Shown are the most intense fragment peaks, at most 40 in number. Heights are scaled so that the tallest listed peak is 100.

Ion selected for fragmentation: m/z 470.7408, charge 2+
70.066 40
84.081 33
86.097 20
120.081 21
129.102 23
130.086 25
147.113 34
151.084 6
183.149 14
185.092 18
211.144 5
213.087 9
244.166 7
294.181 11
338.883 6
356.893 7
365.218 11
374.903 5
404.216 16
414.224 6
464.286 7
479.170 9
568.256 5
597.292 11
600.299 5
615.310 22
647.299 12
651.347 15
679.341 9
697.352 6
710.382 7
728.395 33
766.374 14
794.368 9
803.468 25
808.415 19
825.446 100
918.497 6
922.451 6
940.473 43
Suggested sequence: DPLEVAFK, carrying a sodium ion in place of a proton (+21.982 Da) at an undetermined site
Match confidence: 90%
Also possible: none close
From protein: Ammonia-monooxygenase subunit A (amoA, F4N9Y5)
Protein positions: 148-155
Protein's organism: Nitrososphaera viennensis
Measured neutral mass: 939.467 Da
Peak labels: {"y7": 825.446, "parent": 940.473, "imm(P)": 70.066, "y1": 147.113, "imm(K-NH3)": 84.081, "y6": 728.395, "y1-NH3": 130.086, "y1-H2O": 129.102, "y5": 615.310, "imm(F)": 120.081, "imm(L/I)": 86.097, "y7-NH3": 808.415, "a2": 185.092, "a7": 766.374, "int PL-CO": 183.149, "b6": 647.299, "y3": 365.218, "y2": 294.181, "b7": 794.368, "int PLE[Cation:Na]VAF": 679.341, "b2": 213.087, "y4": 464.286, "y6-H2O": 710.382, "int PL": 211.144}

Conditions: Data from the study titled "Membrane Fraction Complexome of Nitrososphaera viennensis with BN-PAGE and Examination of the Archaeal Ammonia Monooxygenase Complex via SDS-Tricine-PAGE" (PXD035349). Sample species: Nitrososphaera viennensis EN76. The sample: strain: EN76; material: membrane fraction; medium: freshwater medium with ammonium chloride and pyruvate; setting: continuous bioreactor culture; extract: n-dodecyl-beta-D-maltoside solubilised membrane proteins, gel bands. The digestion used trypsin. MS/MS acquired on Q Exactive HF. Peaks come from MaxQuant's processed lists, in which most multiply charged fragments are given as 1+.